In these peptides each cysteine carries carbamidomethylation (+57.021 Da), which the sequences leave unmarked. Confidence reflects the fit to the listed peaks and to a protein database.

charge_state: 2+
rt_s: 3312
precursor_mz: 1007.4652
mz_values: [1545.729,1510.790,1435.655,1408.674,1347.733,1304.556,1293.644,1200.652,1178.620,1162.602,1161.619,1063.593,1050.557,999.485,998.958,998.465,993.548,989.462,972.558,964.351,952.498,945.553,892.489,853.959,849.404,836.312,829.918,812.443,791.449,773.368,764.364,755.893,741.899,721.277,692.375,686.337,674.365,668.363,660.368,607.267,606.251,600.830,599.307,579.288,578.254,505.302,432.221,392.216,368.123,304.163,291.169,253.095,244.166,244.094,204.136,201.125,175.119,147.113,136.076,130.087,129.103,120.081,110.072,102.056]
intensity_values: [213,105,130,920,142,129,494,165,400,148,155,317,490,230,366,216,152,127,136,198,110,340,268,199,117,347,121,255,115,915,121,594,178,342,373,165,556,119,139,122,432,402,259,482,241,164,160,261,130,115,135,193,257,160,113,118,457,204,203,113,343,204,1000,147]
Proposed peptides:
* (pyro)-QDEIHDDQGTTVIFQER (prob. 99%)
Modified residues: cyclisation to pyroglutamate on the N-terminus | Elemental formula: C85H128N24O33 | Precursor error: +4.1 ppm | Share of listed intensity explained: 62% | Organism: Homo sapiens | Observed mass: 2012.916 Da
Ions assigned:
Imm-E 102.056
Imm-H 110.072
Imm-F 120.081
y1 175.119
int. DQ 244.094
int. HD 253.095
y2 304.163
int. HDD 368.123
y3 432.221
a5 578.254
y4 579.288
b5 606.251
y5-H2O 674.365
y5 692.375
b6 721.277
y13-H2O²⁺ 764.364
y13²⁺ 773.368
y6 791.449
y14²⁺ 829.918
b7 836.312
y7 892.489
b8 964.351
y8 993.548
parent-H2O²⁺ 998.465
parent-NH3²⁺ 998.958
y9 1050.557
y10 1178.620
y11 1293.644
b12-H2O 1304.556
y12 1408.674
b13 1435.655
y13 1545.729
Another precursor seems to contribute: VTNEYNESLLYSPEEPK, 2+, precursor 1006.48. Ions: y1 147.113, b2 201.125, y2 244.166, y5 599.307, y6 686.337, y7 849.404, y10 1162.602

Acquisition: Sample organism: Homo sapiens. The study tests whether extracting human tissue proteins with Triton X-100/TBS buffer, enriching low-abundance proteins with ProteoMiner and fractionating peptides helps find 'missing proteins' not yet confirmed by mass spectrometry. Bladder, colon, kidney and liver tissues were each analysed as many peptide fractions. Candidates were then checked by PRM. Fragment ions were generated by HCD.